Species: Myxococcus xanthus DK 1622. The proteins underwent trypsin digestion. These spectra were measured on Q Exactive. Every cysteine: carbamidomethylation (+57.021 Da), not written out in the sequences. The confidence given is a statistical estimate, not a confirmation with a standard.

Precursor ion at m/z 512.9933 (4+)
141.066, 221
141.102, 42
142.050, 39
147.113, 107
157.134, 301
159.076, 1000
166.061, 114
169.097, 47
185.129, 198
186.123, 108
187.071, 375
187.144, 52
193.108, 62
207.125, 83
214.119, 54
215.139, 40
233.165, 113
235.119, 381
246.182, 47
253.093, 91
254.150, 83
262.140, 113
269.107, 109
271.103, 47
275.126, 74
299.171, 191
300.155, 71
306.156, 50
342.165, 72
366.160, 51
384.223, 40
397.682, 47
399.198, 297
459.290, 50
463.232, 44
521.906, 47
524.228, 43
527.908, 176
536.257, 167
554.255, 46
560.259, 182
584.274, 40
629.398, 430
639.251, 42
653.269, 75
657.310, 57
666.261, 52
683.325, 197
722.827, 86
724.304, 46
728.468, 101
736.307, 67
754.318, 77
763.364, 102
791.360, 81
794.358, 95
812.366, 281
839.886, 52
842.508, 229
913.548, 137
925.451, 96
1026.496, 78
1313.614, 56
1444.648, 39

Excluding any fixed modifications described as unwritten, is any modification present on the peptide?
Modifications to report: none.

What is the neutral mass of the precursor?
First m/z − 1.00728, then × 4: 2047.944 Da.

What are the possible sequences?
DALAPHMSAETLEFHHDK
Probability correct: 0.99

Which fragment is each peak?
{"int AP-28": 141.102, "y1": 147.113, "a2": 159.076, "int AP": 169.097, "b2": 187.071, "int TL-28": 187.144, "int PH-28": 207.125, "int TL": 215.139, "int PH": 235.119, "int HD": 253.093, "y2": 262.140, "int HM": 269.107, "int HH": 275.126, "b3": 300.155, "int APH": 306.156, "y5(2+)": 342.165, "int PHM": 366.160, "y6-18(2+)": 397.682, "y3": 399.198, "y7(2+)": 463.232, "int PHMSA": 524.228, "y13(3+)": 527.908, "y4": 536.257, "y14(3+)": 560.259, "int PHMSAE": 653.269, "y11(2+)": 657.310, "y5": 683.325, "y12(2+)": 722.827, "y13(2+)": 791.360, "y6-18": 794.358, "y6": 812.366, "y14(2+)": 839.886, "y7": 925.451, "y8": 1026.496, "y11": 1313.614, "y12": 1444.648}
Probable second peptide in the scan: IANVGLAAAVK/2 at m/z 513.82, with b2 185.129, y2 246.182, b3 299.171, y5 459.290, y7 629.398, y8 728.468, y9 842.508, y10 913.548